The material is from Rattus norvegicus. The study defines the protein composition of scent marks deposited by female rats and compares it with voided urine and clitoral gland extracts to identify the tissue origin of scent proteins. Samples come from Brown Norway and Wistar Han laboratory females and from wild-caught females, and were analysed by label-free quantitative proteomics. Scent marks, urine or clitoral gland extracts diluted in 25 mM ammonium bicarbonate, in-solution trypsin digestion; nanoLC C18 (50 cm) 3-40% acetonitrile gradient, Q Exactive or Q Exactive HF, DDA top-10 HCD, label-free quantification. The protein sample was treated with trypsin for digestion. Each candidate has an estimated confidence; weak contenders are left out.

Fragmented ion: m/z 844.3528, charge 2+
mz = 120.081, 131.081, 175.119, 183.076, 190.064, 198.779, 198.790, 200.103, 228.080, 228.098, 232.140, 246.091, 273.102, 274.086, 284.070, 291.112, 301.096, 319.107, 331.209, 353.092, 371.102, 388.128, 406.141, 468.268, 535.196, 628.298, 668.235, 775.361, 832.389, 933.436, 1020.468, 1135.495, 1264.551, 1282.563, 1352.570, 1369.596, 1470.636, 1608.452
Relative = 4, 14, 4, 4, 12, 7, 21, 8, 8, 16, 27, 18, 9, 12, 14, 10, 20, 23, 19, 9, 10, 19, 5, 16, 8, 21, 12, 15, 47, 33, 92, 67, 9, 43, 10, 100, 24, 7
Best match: [+57.0215]-C[+57.0215]TSFDSTGFC[+57.0215]HVGR (confidence 0.90)
PTMs: carbamidomethylation on the N-terminus, carbamidomethylation on C1 and carbamidomethylation on C10 | Monoisotopic mass: 1686.6879 Da | Matched intensity: 80% | Backbone bonds with an ion: 13 of 13 | Taxon: Rattus norvegicus | Measured neutral mass: 1686.691 Da | Order not fixed by the main ion series: none
Ion assignments:
imm F	120.081
y1+	175.119
a1+	190.064
y2+	232.140
a2+	291.112
b2-H2O+	301.096
b2+	319.107
y3+	331.209
b3-H2O+	388.128
b3+	406.141
y4+	468.268
b4-H2O+	535.196
y5+	628.298
b5+	668.235
y6+	775.361
y7+	832.389
y8+	933.436
y9+	1020.468
y10+	1135.495
y11-H2O+	1264.551
y11+	1282.563
y12-NH3+	1352.570
y12+	1369.596
y13+	1470.636